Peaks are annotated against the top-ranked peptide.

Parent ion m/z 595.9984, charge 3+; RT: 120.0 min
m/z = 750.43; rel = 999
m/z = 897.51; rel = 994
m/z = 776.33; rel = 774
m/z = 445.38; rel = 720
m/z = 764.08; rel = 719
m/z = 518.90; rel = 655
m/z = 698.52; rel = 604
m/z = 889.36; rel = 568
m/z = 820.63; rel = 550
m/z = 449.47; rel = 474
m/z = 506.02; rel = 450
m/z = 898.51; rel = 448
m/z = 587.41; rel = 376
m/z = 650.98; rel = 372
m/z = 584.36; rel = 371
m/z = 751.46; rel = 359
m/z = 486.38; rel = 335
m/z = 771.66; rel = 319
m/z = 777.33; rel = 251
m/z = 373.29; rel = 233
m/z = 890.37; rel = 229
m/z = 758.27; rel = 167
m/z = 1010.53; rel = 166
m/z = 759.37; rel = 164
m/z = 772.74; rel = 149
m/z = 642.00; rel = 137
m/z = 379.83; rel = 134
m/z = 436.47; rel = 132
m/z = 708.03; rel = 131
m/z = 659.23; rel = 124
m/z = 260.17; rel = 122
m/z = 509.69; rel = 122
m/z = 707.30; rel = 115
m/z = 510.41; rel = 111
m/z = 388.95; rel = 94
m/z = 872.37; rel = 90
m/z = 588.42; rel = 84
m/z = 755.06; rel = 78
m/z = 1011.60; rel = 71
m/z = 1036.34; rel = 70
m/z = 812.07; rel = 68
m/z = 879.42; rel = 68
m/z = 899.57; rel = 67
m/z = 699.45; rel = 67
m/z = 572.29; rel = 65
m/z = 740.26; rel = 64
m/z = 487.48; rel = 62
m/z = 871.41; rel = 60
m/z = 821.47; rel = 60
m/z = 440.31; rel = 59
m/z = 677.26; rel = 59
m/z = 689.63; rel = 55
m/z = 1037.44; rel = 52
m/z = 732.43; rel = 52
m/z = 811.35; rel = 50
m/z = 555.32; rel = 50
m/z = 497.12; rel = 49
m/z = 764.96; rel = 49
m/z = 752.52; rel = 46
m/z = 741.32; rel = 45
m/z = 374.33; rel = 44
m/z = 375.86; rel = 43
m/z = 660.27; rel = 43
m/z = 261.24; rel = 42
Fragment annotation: {"750.43": "y6", "897.51": "y7", "776.33": "b7", "445.38": "b8++", "764.08": "b13++", "518.90": "b9++", "698.52": "b12-H2O++", "889.36": "b8", "820.63": "b14++", "449.47": "y7++", "506.02": "y8++", "898.51": "y7 iso1", "587.41": "y5", "650.98": "b11++", "751.46": "y6 iso1", "486.38": "y4", "777.33": "b7 iso1", "373.29": "y3", "890.37": "b8 iso1", "758.27": "b7-H2O", "1010.53": "y8", "642.00": "b11-H2O++", "379.83": "b7-H2O++", "436.47": "b8-H2O++", "659.23": "b6-H2O", "260.17": "y2", "509.69": "b9-H2O++", "707.30": "b12++", "388.95": "b7++", "872.37": "b8-NH3", "588.42": "y5 iso1", "755.06": "b13-H2O++", "1011.60": "y8 iso1", "1036.34": "b9", "572.29": "b5-H2O", "487.48": "y4 iso1", "871.41": "b8-H2O", "440.31": "y7-H2O++", "677.26": "b6", "1037.44": "b9 iso1", "732.43": "y6-H2O", "555.32": "y9++", "374.33": "y3 iso1", "375.86": "y6++"}
Interpretation: QNPSYSVLFYTIILK [0.99]
Chemical formula: C86H132N18O23
Explained intensity: 86%
Bond coverage: 9 of 14
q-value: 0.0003

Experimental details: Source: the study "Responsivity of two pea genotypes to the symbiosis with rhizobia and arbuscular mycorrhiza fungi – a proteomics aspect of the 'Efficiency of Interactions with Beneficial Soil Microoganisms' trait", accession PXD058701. Biological source: Lathyrus oleraceus. The study compares root proteome responses of a highly symbiotically responsive pea genotype (k-8274) and a low-responsive genotype (k-3358) grown in non-sterile soil. Plants were left uninoculated, given mineral nitrogen, inoculated with rhizobia, or co-inoculated with rhizobia and arbuscular mycorrhizal fungi, and roots were harvested after four weeks. This deposit holds only a subset of runs (control and rhizobia plus AMF). Recorded for this sample: strain: k-3358 (low responsive); material: root; treatment: non-inoculated control; time: 4 weeks growth; medium: non-sterile soil. Proteolysis was carried out with trypsin. Instrument and fragmentation method: LTQ Orbitrap, CID. Fragment tolerance: 0.5 m/z.